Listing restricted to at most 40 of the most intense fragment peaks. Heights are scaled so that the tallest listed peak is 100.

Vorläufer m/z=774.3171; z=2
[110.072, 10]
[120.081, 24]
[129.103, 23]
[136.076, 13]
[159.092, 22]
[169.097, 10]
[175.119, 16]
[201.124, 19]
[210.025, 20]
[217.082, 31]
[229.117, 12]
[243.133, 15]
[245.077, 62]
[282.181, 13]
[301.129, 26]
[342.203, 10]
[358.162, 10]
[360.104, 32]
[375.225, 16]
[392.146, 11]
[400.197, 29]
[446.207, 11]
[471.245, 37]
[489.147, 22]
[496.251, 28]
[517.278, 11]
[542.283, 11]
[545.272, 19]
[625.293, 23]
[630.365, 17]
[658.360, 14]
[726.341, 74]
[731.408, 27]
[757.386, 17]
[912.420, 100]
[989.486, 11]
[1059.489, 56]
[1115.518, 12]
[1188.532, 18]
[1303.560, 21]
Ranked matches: {"DEDEFWTEGTYR": "firm"}
Elemental formula: C68H90N16O26; Calculated mass: 1546.6212 Da; Cleavages seen: 8 of 11; From protein: Matrix metalloproteinase-19 (MMP19, Q99542); Precursor neutral mass: 1546.620 Da
What each peak is: 120.08 imm(F); 136.08 imm(Y); 159.09 imm(W); 175.12 y1; 217.08 a2; 245.08 b2; 360.10 b3; 392.15 internal-DEF; 489.15 b4; 496.25 y4; 625.29 y5; 726.34 y6; 912.42 y7; 1059.49 y8; 1188.53 y9; 1303.56 y10

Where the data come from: The specimen is from Homo sapiens. Sample details: material: lung tissue; clinical group: lung adenocarcinoma tumor; method: nanoLC-MS/MS, Q Exactive Plus, data-dependent, label-free. Fragmentation was done with HCD.